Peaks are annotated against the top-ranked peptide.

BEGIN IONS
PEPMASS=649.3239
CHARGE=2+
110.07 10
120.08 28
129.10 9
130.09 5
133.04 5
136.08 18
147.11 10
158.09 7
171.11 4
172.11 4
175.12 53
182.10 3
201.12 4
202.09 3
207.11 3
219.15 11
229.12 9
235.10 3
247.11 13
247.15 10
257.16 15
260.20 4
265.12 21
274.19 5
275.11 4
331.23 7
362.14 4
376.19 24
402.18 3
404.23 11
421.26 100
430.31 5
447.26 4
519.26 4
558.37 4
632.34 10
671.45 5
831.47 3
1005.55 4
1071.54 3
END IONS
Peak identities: 147.11 (y1), 260.20 (y2), 331.23 (y3), 430.31 (y4), 558.37 (y5), 671.45 (y6), 831.47 (y7), 1005.55 (y9), 129.10 (y1-H2O), 130.09 (y1-NH3), 275.11 (b2-H2O), 362.14 (b3-H2O), 265.12 (a2), 402.18 (internal-C[Carbamidomethyl]LQ), 133.04 (C(cam) immonium), 136.08 (Y immonium)
ID: EYSSC[Carbamidomethyl]LQVALK
Confidence: almost certain
PTMs: carbamidomethylation on C5
Precursor mass error: -4.0 ppm
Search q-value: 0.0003
From protein: Uncharacterized protein (NCU17251, V5ILN5)
Residues: 46-56

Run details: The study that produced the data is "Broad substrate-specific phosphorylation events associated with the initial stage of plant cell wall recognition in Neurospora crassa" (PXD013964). In terms of species, the sample is from Neurospora crassa. Recorded for this sample: strain: FGSC 2489; genotype: wild type; medium: Vogel's salts, pre-grown on 2% sucrose; treatment: cellobiose; dose: 0.5%; time: 2 minute. The protease here was trypsin. Instrument for these spectra: Q Exactive.